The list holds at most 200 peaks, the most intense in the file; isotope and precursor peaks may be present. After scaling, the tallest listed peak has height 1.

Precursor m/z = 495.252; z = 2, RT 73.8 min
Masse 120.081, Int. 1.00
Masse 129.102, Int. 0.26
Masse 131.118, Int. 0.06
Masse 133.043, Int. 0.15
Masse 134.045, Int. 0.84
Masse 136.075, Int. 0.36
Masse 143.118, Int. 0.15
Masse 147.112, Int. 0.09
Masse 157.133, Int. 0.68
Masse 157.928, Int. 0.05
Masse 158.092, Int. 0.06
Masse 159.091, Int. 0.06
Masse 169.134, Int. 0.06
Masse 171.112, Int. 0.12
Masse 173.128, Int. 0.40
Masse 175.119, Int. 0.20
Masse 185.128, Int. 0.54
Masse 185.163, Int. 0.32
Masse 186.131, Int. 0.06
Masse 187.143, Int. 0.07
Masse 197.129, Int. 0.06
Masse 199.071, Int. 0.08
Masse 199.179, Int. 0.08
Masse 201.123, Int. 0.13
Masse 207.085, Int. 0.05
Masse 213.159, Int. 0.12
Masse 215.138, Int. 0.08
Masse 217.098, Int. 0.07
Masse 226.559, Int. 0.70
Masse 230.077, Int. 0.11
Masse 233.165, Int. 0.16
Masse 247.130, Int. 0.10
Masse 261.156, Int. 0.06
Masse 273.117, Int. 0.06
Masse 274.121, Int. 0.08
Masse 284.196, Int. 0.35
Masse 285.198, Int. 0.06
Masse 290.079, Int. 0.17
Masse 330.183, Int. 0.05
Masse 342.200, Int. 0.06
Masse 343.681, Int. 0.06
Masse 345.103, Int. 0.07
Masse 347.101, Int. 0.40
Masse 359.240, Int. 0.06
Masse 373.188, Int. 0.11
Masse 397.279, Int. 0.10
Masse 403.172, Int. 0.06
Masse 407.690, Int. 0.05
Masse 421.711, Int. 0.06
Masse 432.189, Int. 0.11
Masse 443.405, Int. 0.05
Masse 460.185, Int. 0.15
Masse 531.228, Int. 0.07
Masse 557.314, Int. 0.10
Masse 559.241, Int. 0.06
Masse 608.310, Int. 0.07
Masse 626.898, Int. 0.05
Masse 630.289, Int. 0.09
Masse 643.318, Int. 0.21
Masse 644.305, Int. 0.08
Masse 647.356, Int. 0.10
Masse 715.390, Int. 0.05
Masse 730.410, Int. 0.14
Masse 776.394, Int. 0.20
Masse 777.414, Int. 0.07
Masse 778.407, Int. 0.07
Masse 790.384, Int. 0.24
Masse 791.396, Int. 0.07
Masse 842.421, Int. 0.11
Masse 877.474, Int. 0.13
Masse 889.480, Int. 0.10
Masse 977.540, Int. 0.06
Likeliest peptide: AIVLC[Carbamidomethyl]EGLD
Certainty: 99%
Could also be: none in contention
PTMs: carbamidomethylation on C5
Theoretical neutral mass: 988.4899 Da
Intensity explained: 32%
Backbone bonds with an ion: 6 of 8
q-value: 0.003
Precursor neutral mass: 988.489 Da
Peptide ends: one end was not made by the enzyme
Stretches of unproven order: A1-I2, E6-G7
Fragment annotation: 133.043 [imm C(cam)]; 134.045 [y1]; 157.133 [a2]; 185.128 [b2]; 186.131 [b2 13C]; 247.130 [y2]; 284.196 [b3]; 285.198 [b3 13C]; 347.101 [internal C[Carbamidomethyl]EG]; 373.188 [internal VLC[Carbamidomethyl]]; 397.279 [b4]; 460.185 [internal LC[Carbamidomethyl]EG]; 557.314 [b5]

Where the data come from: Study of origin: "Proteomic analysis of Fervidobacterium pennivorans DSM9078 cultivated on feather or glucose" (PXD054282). The sample comes from Fervidobacterium pennivorans DSM 9078. Recorded for this sample: strain: DSM 9078; genome: CP003260. Protein digestion was performed with trypsin. The instrument in this experiment was Orbitrap Exploris 480.